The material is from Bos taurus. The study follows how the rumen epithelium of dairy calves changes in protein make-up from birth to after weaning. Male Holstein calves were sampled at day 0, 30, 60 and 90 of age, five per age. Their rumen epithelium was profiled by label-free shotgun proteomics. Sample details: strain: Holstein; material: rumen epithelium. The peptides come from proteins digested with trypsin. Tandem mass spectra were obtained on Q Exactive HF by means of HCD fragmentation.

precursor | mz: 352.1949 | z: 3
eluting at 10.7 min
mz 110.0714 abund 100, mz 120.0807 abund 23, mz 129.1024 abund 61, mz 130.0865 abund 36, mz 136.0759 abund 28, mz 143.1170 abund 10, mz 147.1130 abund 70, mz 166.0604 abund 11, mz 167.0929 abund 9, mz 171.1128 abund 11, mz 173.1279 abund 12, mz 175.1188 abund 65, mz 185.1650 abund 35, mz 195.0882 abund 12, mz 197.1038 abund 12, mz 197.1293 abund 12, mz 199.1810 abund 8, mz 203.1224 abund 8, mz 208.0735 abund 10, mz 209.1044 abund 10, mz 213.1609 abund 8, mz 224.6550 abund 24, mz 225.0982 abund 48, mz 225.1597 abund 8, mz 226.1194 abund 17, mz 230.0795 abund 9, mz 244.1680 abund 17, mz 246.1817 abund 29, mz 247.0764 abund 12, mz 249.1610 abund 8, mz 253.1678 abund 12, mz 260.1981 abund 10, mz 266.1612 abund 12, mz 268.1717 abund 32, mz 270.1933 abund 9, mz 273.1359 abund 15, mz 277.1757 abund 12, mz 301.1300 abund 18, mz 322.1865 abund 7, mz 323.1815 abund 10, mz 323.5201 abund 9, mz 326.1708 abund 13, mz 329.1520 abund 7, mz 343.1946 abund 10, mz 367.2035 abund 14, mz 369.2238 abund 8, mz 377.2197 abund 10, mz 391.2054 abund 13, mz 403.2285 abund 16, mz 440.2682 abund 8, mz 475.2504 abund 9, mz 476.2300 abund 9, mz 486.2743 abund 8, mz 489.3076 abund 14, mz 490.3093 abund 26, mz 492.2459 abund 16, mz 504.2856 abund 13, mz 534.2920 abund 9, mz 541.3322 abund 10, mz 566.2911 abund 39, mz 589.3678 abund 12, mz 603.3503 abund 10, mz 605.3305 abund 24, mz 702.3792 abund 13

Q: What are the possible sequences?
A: SHKPLDMVK (0.99)

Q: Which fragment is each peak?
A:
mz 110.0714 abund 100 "immonium H", mz 120.0807 abund 23 "unassigned", mz 129.1024 abund 61 "y1-18", mz 130.0865 abund 36 "y1-17", mz 136.0759 abund 28 "unassigned", mz 143.1170 abund 10 "unassigned", mz 147.1130 abund 70 "y1", mz 166.0604 abund 11 "unassigned", mz 167.0929 abund 9 "unassigned", mz 171.1128 abund 11 "unassigned", mz 173.1279 abund 12 "unassigned", mz 175.1188 abund 65 "unassigned", mz 185.1650 abund 35 "unassigned", mz 195.0882 abund 12 "unassigned", mz 197.1038 abund 12 "a2", mz 197.1293 abund 12 "unassigned", mz 199.1810 abund 8 "unassigned", mz 203.1224 abund 8 "unassigned", mz 208.0735 abund 10 "unassigned", mz 209.1044 abund 10 "unassigned", mz 213.1609 abund 8 "unassigned", mz 224.6550 abund 24 "unassigned", mz 225.0982 abund 48 "b2", mz 225.1597 abund 8 "unassigned", mz 226.1194 abund 17 "unassigned", mz 230.0795 abund 9 "unassigned", mz 244.1680 abund 17 "unassigned", mz 246.1817 abund 29 "y2", mz 247.0764 abund 12 "unassigned", mz 249.1610 abund 8 "unassigned", mz 253.1678 abund 12 "unassigned", mz 260.1981 abund 10 "unassigned", mz 266.1612 abund 12 "unassigned", mz 268.1717 abund 32 "unassigned", mz 270.1933 abund 9 "unassigned", mz 273.1359 abund 15 "unassigned", mz 277.1757 abund 12 "unassigned", mz 301.1300 abund 18 "unassigned", mz 322.1865 abund 7 "unassigned", mz 323.1815 abund 10 "y8^3", mz 323.5201 abund 9 "unassigned", mz 326.1708 abund 13 "internal-PLD", mz 329.1520 abund 7 "unassigned", mz 343.1946 abund 10 "unassigned", mz 367.2035 abund 14 "unassigned", mz 369.2238 abund 8 "unassigned", mz 377.2197 abund 10 "y3", mz 391.2054 abund 13 "unassigned", mz 403.2285 abund 16 "unassigned", mz 440.2682 abund 8 "unassigned", mz 475.2504 abund 9 "unassigned", mz 476.2300 abund 9 "unassigned", mz 486.2743 abund 8 "unassigned", mz 489.3076 abund 14 "unassigned", mz 490.3093 abund 26 "unassigned", mz 492.2459 abund 16 "y4", mz 504.2856 abund 13 "unassigned", mz 534.2920 abund 9 "unassigned", mz 541.3322 abund 10 "unassigned", mz 566.2911 abund 39 "unassigned", mz 589.3678 abund 12 "unassigned", mz 603.3503 abund 10 "unassigned", mz 605.3305 abund 24 "y5", mz 702.3792 abund 13 "y6"